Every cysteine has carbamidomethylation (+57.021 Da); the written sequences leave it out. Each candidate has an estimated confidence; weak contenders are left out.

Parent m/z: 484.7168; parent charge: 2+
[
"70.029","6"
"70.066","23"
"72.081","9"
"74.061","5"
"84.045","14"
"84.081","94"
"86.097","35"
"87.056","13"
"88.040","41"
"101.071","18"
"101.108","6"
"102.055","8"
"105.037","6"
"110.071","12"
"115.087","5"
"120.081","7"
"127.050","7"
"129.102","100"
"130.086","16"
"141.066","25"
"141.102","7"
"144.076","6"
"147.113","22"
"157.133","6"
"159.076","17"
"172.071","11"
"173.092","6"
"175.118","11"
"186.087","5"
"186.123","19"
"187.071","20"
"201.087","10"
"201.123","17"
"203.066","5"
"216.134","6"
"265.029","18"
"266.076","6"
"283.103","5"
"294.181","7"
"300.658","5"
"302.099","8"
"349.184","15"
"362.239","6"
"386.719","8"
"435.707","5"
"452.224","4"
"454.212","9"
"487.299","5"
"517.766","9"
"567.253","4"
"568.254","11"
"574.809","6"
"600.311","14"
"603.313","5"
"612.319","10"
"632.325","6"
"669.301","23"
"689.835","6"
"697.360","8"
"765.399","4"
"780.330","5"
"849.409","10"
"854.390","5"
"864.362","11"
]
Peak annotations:
129.10	y1-H2O+
84.08	K-NH3 immonium
669.30	y5+
147.11	y1+
101.07	Q immonium
130.09	y1-NH3+
84.05	Q-NH3 immonium
87.06	a1+
172.07	b2+
568.25	y4+
454.21	y3+
120.08	F immonium
294.18	y2+
144.08	a2+
101.11	K immonium
74.06	T immonium
780.33	y6-NH3+
283.10	b3-NH3+
Interpretation: NGQTNCFK
Estimated probability: 0.99
Lower-ranked matches: -
Mods: only the fixed ones | Formula: C39H61N13O14S | Monoisotopic mass: 967.4182 Da | Precursor error: +0.9 ppm | Share of listed intensity explained: 43% | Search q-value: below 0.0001 | Protein: Ribonuclease pancreatic (RNASE1, Q8SPN5) | Location: 91-98

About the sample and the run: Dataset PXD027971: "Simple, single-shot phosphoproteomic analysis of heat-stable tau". The study's record names Macaca mulatta and Rattus norvegicus. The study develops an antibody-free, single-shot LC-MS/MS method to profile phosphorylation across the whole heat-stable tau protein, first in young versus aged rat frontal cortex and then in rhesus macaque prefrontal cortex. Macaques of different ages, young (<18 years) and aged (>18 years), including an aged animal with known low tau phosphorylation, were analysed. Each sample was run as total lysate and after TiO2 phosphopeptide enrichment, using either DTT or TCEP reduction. The sample: material: dorsolateral prefrontal cortex; time: 25.3 years of age; age group: aged; extract: heat-stable fraction, total lysate (unenriched). Proteins were digested with trypsin. The instrument was Q Exactive.